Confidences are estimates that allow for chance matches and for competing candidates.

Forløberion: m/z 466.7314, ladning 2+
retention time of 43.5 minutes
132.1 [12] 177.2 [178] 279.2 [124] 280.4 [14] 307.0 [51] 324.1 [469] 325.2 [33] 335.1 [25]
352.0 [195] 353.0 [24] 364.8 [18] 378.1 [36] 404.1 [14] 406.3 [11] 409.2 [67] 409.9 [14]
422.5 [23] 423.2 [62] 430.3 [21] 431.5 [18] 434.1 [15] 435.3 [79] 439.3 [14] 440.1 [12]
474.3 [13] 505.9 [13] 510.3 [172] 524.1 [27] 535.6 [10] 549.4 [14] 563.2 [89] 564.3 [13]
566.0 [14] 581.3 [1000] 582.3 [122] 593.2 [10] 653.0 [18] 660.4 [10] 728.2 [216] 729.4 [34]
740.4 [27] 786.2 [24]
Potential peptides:
1) (cam)-FFATFDK	moderate
Ion assignments: 409.2 y3 +FDK; 510.3 y4 +T; 581.3 y5 +A; 728.2 y6 +F; 352.0 b2 +(cam)-FF; 423.2 b3 +A; 524.1 b4 +T; 786.2 b6 +FD; 563.2 y5-H2O; 335.1 b2-NH3; 177.2 a1; 324.1 a2; 353.0 b2 M+1; 582.3 y5 M+1; 729.4 y6 M+1

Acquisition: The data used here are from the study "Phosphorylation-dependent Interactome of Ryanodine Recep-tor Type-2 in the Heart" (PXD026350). Species: Mus musculus. The proteins were cleaved with trypsin. These are CID spectra acquired on LTQ Orbitrap Discovery. Fragment masses are of low resolution, good to about 0.5 m/z.